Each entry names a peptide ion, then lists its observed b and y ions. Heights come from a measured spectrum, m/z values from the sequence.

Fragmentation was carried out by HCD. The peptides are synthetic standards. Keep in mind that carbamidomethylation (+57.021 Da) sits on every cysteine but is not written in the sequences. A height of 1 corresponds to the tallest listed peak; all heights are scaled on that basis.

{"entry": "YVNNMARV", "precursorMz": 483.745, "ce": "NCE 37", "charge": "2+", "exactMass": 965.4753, "peaks": [[263.139, 0.110, "b2"], [274.187, 0.050, "y2"], [345.224, 0.120, "y3"], [476.265, 0.110, "y4"], [590.308, 0.180, "y5"], [704.351, 1.000, "y6"], [803.419, 0.220, "y7"]]}

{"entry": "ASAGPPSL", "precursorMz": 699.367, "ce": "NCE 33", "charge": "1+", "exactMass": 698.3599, "peaks": [[219.134, 0.020, "y2"], [287.135, 0.060, "b4"], [316.187, 0.180, "y3"], [384.188, 0.040, "b5"], [413.239, 1.000, "y4"], [470.261, 0.150, "y5"], [541.298, 0.040, "y6"], [568.273, 0.030, "b7"], [628.330, 0.020, "y7"]]}

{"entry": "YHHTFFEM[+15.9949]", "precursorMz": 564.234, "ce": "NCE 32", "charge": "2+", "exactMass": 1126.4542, "peaks": [[166.053, 1.000, "y1"], [295.096, 0.130, "y2"], [301.130, 0.400, "b2"], [343.656, 0.050, "b5^2"], [417.190, 0.080, "b6^2"], [438.188, 0.340, "b3"], [442.164, 0.080, "y3"], [481.711, 0.050, "b7^2"], [539.236, 0.180, "b4"], [686.305, 0.250, "b5"], [827.339, 0.080, "y6"], [833.373, 0.250, "b6"], [962.416, 0.190, "b7"]]}

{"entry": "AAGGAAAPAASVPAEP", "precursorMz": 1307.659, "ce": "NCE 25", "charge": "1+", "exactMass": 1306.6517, "peaks": [[257.124, 0.030, "b4"], [328.162, 0.060, "b5"], [399.199, 0.239, "b6"], [413.203, 0.358, "y4"], [470.236, 0.970, "b7"], [512.271, 0.075, "y5"], [567.289, 0.478, "b8"], [638.326, 0.821, "b9"], [670.341, 0.030, "y7"], [709.363, 0.687, "b10"], [796.395, 0.343, "b11"], [838.430, 0.642, "y9"], [895.463, 1.000, "b12"], [909.468, 0.090, "y10"], [992.516, 0.030, "b13"], [1063.553, 0.045, "b14"], [1192.596, 0.358, "b15"]]}

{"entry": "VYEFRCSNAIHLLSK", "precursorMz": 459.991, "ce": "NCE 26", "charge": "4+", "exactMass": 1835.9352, "peaks": [[147.113, 0.080, "y1"], [234.145, 0.090, "y2"], [263.139, 0.100, "b2"], [299.190, 0.120, "y5^2"], [347.229, 0.060, "y3"], [355.732, 0.050, "y6^2"], [391.250, 0.020, "y7^2"], [460.313, 0.190, "y4"], [482.594, 0.190, "y12^3"], [525.608, 0.780, "y13^3"], [579.963, 1.000, "y14^3"], [597.372, 0.300, "y5"], [649.854, 0.030, "y11^2"], [710.456, 0.080, "y6"], [723.388, 0.170, "y12^2"], [781.493, 0.030, "y7"], [787.909, 0.120, "y13^2"]]}

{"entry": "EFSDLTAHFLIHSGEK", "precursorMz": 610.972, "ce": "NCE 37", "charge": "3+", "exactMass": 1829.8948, "peaks": [[147.113, 0.253, "y1"], [277.118, 0.077, "b2"], [279.138, 0.088, "y5^2"], [333.177, 0.297, "y3"], [420.209, 0.747, "y4"], [534.285, 0.692, "y9^2"], [557.268, 0.857, "y5"], [569.804, 0.154, "y10^2"], [620.328, 0.450, "y11^2"], [670.352, 0.450, "y6"], [676.870, 0.242, "y12^2"], [734.383, 0.176, "y13^2"], [777.899, 0.363, "y14^2"], [783.436, 0.626, "y7"], [930.504, 1.000, "y8"], [1067.563, 0.396, "y9"], [1138.600, 0.198, "y10"], [1239.648, 0.055, "y11"]]}

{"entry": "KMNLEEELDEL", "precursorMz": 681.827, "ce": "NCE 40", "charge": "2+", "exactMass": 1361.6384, "peaks": [[132.102, 1.000, "y1"], [260.143, 0.081, "b2"], [261.145, 0.048, "y2"], [373.181, 0.032, "b6^2"], [374.186, 0.242, "b3"], [376.171, 0.032, "y3"], [487.270, 0.226, "b4"], [616.312, 0.258, "b5"], [745.355, 0.290, "b6"], [874.398, 0.387, "b7"], [987.482, 0.065, "b8"], [1102.509, 0.161, "b9"], [1103.510, 0.065, "y9"]]}

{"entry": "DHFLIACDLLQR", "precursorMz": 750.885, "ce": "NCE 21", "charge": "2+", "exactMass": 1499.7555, "peaks": [[175.119, 0.100, "y1"], [253.093, 0.700, "b2"], [303.178, 0.110, "y2"], [400.162, 0.580, "b3"], [416.262, 0.120, "y3"], [513.246, 0.670, "b4"], [529.346, 0.120, "y4"], [624.842, 0.040, "y10^2"], [626.330, 0.720, "b5"], [644.373, 0.090, "y5"], [693.372, 0.250, "y11^2"], [697.367, 0.260, "b6"], [804.403, 0.370, "y6"], [857.397, 0.050, "b7"], [875.440, 1.000, "y7"], [972.424, 0.100, "b8"], [988.524, 0.640, "y8"], [1085.508, 0.070, "b9"], [1101.609, 0.450, "y9"], [1198.593, 0.080, "b10"], [1248.677, 0.480, "y10"], [1326.651, 0.070, "b11"]]}